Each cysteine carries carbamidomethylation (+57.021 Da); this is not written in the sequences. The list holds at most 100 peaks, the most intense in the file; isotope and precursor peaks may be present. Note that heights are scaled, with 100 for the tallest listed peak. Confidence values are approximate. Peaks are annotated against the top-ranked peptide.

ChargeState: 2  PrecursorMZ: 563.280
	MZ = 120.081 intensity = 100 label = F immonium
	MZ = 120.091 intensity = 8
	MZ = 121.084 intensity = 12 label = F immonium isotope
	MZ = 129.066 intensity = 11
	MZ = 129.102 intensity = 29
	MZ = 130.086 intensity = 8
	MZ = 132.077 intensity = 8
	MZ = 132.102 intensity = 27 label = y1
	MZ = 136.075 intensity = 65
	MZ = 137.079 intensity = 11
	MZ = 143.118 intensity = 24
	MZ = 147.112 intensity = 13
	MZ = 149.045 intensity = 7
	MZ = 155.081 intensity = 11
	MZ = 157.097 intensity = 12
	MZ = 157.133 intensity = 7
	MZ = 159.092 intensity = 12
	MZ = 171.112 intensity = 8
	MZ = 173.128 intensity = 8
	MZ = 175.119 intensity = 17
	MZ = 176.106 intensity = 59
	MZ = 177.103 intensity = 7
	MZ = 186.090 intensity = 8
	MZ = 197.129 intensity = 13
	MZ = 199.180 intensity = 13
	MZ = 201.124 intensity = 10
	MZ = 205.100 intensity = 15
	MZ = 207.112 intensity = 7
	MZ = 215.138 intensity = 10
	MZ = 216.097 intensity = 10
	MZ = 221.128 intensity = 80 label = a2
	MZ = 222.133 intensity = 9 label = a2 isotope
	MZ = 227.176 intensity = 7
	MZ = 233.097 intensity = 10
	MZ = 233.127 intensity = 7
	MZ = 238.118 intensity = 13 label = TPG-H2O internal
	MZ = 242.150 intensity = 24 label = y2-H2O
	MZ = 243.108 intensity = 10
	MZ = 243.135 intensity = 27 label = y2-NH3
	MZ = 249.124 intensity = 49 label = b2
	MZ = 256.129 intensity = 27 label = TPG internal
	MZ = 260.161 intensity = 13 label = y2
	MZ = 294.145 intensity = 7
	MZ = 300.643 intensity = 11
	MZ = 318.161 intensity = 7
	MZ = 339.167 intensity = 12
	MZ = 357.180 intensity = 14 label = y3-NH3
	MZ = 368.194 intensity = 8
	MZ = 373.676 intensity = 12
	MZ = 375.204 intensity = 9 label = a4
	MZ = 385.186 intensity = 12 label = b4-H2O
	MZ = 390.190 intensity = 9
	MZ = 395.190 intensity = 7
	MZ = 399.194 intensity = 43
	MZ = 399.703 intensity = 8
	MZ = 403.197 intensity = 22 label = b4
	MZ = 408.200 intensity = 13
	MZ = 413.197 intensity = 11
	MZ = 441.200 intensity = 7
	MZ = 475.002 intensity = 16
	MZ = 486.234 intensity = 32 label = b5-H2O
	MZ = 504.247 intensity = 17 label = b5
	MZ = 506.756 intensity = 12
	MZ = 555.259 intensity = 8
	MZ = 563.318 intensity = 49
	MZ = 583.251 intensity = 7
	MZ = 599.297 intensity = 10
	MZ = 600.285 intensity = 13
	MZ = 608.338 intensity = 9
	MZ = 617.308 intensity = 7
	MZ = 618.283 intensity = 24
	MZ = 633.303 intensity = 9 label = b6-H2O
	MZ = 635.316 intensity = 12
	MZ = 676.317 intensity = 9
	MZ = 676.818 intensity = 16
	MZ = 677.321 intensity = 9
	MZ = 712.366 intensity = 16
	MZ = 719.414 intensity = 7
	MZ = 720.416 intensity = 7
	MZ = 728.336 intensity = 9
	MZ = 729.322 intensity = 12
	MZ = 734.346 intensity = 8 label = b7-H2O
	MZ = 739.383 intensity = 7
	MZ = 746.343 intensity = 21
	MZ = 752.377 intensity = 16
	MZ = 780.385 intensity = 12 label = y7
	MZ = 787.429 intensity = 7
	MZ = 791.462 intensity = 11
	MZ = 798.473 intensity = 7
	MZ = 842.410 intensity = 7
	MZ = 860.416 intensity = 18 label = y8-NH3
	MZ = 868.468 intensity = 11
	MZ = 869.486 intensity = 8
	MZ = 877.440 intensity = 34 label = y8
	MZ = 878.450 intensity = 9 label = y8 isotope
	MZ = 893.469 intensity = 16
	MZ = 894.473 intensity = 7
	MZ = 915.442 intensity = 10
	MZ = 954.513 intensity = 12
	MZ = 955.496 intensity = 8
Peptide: FTPGTFTNQI (0.99)
Intensity explained: 37%
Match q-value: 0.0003
Termini: one end was not made by the enzyme
Order not fixed by the main ion series: F1-T2, F6-N8

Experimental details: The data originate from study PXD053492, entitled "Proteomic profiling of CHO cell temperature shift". The sample was sourced from Cricetulus griseus. Recorded for this sample: strain: CHO-K1 (monoclonal antibody producing); material: cells; medium: SFM-II; treatment: temperature shift to 31 °C. Protein digestion was performed with trypsin. Which instrument and fragmentation? Orbitrap Eclipse and HCD.